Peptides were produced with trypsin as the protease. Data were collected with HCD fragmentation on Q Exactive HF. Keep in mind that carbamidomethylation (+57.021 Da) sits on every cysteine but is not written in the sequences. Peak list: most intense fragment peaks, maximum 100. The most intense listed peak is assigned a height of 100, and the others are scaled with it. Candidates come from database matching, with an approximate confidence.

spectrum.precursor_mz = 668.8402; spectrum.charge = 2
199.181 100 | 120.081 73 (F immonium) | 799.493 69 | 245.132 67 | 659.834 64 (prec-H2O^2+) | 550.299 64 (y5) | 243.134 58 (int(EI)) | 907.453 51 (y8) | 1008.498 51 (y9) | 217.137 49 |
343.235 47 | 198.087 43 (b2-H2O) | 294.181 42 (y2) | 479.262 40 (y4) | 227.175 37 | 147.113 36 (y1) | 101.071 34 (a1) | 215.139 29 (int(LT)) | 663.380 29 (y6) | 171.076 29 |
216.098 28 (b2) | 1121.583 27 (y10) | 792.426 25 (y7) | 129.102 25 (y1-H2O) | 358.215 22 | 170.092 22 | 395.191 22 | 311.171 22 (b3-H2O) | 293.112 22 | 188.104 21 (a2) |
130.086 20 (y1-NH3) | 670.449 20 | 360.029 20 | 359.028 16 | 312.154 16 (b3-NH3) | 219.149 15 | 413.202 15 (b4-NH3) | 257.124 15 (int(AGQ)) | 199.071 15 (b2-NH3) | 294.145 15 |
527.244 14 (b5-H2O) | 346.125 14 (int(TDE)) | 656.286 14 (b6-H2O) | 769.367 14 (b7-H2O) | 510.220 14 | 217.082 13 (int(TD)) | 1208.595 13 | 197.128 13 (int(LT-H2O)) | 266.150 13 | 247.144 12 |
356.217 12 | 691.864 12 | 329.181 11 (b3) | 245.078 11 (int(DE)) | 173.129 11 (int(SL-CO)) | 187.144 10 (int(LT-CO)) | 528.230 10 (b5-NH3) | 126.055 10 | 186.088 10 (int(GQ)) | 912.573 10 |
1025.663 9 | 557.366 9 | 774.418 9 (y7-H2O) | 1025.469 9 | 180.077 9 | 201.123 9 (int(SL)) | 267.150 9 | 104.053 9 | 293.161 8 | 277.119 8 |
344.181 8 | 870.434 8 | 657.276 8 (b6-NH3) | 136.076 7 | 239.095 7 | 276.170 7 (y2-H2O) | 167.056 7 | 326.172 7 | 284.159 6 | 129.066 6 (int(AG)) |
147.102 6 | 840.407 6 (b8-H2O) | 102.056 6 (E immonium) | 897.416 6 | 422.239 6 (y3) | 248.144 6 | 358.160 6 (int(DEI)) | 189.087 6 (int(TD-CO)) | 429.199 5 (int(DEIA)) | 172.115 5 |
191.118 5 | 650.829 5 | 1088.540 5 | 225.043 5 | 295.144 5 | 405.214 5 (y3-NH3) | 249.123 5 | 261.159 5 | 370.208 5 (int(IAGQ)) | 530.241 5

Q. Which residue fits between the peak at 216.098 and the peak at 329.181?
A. A gap of 113.083 fits leucine or isoleucine (L/I), residue mass 113.084.

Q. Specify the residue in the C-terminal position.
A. K = lysine.

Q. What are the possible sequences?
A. QSLTDEIAGQFK 0.99

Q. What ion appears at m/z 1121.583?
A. What appears at m/z 1121.583 is y10, namely the last 10 residues (LTDEIAGQFK), charge 1+.

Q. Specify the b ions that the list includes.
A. b2 and b3.

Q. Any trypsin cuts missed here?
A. Missed sites: 0.

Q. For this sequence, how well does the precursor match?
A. m/z (calc) = 668.8408; error = -0.9 ppm.